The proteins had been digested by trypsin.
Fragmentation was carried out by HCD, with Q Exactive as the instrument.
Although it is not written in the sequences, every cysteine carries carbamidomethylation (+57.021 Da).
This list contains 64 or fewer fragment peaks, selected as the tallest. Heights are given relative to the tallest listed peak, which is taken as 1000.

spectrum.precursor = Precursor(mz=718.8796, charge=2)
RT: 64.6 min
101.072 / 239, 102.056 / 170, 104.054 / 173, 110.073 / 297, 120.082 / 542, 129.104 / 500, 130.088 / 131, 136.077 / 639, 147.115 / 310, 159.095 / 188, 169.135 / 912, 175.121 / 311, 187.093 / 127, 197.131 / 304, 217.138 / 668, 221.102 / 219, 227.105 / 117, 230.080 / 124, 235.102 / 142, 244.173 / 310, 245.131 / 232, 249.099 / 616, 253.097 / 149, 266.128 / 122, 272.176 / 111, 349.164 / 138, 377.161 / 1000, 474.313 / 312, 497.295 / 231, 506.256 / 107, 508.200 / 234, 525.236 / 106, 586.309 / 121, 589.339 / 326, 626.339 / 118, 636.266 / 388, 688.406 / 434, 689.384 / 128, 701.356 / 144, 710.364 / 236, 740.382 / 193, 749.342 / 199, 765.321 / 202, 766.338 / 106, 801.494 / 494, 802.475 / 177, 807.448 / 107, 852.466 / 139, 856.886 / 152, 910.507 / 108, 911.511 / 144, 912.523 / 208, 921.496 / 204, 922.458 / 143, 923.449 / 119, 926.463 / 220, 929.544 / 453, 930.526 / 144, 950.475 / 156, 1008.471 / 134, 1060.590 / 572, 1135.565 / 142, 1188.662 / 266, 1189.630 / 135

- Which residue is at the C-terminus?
  That is arginine (R).

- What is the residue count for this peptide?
  The peptide has 12 residues.

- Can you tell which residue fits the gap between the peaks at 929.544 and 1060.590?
  That is a gap of 131.046, so it matches methionine (M) (residue mass 131.040).

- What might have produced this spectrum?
  [-17.0265]-QHQMQLVDSIVR [99%]

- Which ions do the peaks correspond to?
  377.161 is b3+, 249.099 is b2+, 1060.590 is y9+, 801.494 is y7+, 929.544 is y8+, 688.406 is y6+, 636.266 is b5+, 589.339 is y5+, 474.313 is y4+, 175.121 is y1+, 110.073 is imm(H), 1188.662 is y10+, 101.072 is imm(Q), 710.364 is precursor-NH3++, 508.200 is b4+, 221.102 is a2+, 912.523 is y8-NH3+, 749.342 is b6+, 104.054 is imm(M), 349.164 is a3+, 266.128 is HQ internal, 586.309 is y10-NH3++

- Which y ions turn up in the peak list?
  y1, y4, y5, y6, y7, y8, y9 and y10.

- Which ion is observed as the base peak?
  The ion b3+ gives the peak at m/z 377.161; it corresponds to the first 3 residues (QHQ), charge 1+.

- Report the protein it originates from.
  Nucleoprotein TPR (TPR, P12270), residues 598 to 609.